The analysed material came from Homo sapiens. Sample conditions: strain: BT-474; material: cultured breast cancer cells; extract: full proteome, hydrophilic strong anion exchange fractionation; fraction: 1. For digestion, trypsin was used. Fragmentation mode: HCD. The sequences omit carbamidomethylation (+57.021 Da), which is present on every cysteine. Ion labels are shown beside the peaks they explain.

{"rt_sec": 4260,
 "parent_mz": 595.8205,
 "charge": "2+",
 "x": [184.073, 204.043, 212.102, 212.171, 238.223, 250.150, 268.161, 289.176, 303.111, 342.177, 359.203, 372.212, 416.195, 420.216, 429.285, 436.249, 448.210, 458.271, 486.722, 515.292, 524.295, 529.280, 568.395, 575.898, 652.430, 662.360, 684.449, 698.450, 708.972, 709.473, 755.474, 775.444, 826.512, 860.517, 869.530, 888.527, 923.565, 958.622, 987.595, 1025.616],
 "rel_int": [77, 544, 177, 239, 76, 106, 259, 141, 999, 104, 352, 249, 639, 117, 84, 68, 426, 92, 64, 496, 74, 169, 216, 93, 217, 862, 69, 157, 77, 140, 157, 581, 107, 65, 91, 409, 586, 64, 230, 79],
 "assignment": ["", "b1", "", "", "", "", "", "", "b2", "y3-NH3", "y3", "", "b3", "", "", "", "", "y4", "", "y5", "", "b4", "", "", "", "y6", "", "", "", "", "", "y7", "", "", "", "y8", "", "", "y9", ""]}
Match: [Carbamyl]-CVLIFGVPSR
Assignment confidence: 0.99
Chemical formula: C53H87N15O14S | Precursor error: -1.1 ppm | Share of listed intensity explained: 56% | Cleavages seen: 7 of 9 | Protein: Delta-aminolevulinic acid dehydratase (ALAD, P13716) | Precursor neutral mass: 1189.626 Da | Order not shown by the fragments: P8-R10